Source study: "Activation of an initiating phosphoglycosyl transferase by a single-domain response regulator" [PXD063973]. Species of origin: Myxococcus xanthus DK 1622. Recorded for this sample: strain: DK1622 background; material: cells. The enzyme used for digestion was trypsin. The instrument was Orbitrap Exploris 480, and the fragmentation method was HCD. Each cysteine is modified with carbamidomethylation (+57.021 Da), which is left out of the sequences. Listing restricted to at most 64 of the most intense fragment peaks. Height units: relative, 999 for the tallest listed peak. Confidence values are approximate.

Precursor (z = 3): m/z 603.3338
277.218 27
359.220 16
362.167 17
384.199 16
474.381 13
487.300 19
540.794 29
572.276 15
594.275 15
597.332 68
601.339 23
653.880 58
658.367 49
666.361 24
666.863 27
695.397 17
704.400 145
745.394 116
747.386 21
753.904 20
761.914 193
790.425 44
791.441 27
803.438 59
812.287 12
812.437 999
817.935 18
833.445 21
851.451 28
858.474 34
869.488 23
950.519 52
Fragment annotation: none made
Peptide call: none found